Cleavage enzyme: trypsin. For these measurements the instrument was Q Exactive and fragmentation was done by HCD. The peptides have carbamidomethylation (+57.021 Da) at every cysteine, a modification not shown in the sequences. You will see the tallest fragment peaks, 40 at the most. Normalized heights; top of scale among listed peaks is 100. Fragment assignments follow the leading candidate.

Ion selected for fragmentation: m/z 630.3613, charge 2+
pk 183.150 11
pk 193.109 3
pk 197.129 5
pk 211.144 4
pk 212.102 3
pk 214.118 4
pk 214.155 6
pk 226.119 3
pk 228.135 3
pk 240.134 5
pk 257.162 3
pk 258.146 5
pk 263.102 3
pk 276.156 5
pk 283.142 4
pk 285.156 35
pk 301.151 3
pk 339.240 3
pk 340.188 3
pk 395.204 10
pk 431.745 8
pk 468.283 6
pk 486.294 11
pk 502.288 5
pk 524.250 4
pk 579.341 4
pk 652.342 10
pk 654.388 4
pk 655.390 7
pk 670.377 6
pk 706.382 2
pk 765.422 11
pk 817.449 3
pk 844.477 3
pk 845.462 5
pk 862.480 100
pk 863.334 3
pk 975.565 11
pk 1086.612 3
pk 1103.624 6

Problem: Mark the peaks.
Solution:
183.150 → IP-CO internal
211.144 → IP internal
228.135 → VQ internal
240.134 → KE-H2O internal
257.162 → a3
258.146 → KE internal
285.156 → b3
339.240 → PLK internal
395.204 → y3
431.745 → y7^2+
468.283 → PLKE internal
524.250 → y4
652.342 → y5
765.422 → y6
844.477 → y7-H2O
845.462 → y7-NH3
862.480 → y7
975.565 → y8
1103.624 → y9

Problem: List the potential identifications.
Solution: GVQIPLKEYGR (prob. 99%)

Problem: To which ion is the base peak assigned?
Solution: It is y7 at m/z 862.480: the last 7 residues (PLKEYGR), charge 1+.

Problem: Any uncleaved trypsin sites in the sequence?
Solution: The enzyme failed to cut after K7, giving a count of 1.

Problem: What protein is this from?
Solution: Inactive rhomboid protein 2 (RHBDF2, Q6PJF5), residues 331 to 341.

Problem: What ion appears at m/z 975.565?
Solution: m/z 975.565 is due to y8, that is, the last 8 residues (IPLKEYGR), charge 1+.